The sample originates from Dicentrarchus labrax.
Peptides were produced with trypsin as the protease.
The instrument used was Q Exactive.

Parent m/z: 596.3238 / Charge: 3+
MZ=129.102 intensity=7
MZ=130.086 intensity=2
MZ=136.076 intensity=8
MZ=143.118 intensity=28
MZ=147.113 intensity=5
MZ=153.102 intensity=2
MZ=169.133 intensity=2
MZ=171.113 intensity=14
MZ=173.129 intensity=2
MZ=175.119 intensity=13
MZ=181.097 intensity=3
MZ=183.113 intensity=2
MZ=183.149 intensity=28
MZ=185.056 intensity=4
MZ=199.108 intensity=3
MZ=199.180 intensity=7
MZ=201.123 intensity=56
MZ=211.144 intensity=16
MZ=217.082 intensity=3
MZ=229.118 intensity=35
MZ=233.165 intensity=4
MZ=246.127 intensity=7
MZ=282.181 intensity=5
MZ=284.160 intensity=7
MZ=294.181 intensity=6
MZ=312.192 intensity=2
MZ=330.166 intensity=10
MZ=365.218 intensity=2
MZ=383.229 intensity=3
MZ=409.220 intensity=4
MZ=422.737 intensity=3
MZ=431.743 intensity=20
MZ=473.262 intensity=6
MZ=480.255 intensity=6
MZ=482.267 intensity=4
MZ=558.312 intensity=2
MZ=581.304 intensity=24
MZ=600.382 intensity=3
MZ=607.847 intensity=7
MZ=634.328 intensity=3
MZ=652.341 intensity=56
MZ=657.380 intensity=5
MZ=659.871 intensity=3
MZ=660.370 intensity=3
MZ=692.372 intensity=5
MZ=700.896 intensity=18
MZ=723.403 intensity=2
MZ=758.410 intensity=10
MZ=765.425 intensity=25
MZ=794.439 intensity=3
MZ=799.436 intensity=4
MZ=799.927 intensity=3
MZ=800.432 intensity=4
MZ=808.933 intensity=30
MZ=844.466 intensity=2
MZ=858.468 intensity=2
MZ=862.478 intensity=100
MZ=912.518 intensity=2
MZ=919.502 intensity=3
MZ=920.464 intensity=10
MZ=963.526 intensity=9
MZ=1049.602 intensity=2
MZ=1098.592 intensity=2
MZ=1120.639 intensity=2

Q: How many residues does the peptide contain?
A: Number of residues: 16.

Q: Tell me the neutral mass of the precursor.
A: With 1.00728 as the proton mass, (m/z − 1.00728) × 3 = 1785.950 Da.

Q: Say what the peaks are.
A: a2 = 143.118; b2-H2O = 153.102; b2 = 171.113; y1 = 175.119; y6++ = 365.218; y9++ = 558.312; y5 = 600.382; y10++ = 607.847; y11++ = 657.380; y12++ = 700.896; y13++ = 758.410; y14-H2O++ = 799.927; y14-H2O++ 13C = 800.432; y14++ = 808.933; y7 = 858.468; y9-NH3 = 1098.592

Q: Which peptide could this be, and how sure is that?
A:
1. AVTDSVVTREEAQLLR | good